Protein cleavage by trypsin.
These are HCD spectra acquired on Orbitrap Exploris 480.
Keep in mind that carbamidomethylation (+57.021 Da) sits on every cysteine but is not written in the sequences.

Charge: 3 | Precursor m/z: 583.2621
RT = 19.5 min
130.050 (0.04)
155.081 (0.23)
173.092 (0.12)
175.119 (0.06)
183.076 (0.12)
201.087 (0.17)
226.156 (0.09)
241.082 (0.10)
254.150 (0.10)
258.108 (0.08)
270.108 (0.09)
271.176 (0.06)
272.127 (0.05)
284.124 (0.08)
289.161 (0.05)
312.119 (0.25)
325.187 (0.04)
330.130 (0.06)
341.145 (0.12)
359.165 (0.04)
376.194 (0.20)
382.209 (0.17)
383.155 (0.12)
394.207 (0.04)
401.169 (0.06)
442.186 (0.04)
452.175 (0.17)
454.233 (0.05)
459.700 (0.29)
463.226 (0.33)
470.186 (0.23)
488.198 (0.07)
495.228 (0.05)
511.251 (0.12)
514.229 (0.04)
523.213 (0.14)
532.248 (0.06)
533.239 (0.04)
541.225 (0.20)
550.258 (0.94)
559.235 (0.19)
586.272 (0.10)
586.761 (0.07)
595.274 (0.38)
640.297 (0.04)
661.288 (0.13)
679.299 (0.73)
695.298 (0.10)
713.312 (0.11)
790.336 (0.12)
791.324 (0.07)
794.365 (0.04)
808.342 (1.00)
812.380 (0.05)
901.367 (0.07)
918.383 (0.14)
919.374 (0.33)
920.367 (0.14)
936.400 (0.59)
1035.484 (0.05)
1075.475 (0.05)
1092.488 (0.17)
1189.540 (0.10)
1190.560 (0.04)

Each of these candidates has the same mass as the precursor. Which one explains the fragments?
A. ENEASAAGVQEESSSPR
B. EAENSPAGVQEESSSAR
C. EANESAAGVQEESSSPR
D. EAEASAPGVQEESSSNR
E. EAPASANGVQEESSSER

D, EAEASAPGVQEESSSNR.

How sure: 99%
Explained peaks: 808.342 y7, 550.258 y5, 679.299 y6, 936.400 y8, 595.274 y11^2+, 919.374 y8-17, 463.226 y4, 459.700 y8-18^2+, 312.119 b3-18, 470.186 b5-18, 155.081 internal-PG, 376.194 y3, 541.225 b6-18, 559.235 b6, 201.087 b2, 382.209 internal-PGVQ, 1092.488 y10, 918.383 y8-18, 661.288 y6-18, 173.092 a2, 383.155 b4-18, 511.251 internal-PGVQE, 183.076 b2-18, 790.336 y7-18, 713.312 b8, 586.272 y11-18^2+, 1189.540 y11, 254.150 internal-PGV, 695.298 b8-18, 258.108 internal-QE, 791.324 y7-17, 488.198 b5, 586.761 y11-17^2+, 330.130 b3, 401.169 b4, 532.248 y5-18, 175.119 y1, 1075.475 y10-17, 812.380 b9, 289.161 y2, 640.297 internal-PGVQEE, 359.165 y3-17, 794.365 b9-18, 325.187 internal-APGV